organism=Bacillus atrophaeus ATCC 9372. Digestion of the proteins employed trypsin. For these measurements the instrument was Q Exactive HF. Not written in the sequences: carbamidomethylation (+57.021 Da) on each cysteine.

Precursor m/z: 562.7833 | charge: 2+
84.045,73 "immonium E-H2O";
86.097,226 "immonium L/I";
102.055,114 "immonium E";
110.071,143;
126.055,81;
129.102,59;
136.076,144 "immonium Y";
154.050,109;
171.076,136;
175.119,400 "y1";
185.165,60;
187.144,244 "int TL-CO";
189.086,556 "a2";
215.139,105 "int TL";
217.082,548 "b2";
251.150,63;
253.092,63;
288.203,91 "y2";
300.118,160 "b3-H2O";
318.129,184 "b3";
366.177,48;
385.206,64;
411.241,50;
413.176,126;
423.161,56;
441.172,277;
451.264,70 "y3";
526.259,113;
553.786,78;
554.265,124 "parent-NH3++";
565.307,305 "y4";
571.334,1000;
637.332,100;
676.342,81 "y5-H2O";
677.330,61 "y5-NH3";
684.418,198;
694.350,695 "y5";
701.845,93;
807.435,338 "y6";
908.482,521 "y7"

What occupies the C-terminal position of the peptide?
The residue is arginine (R).

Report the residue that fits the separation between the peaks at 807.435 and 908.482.
The spacing of 101.047 matches threonine (T), whose residue mass is 101.048.

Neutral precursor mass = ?
It is 1123.552 Da, since (m/z − 1.00728) × 2 gives that value.

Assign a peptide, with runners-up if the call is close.
SETLENYIR
How sure: near certain, 99%
Other possibilities: none in contention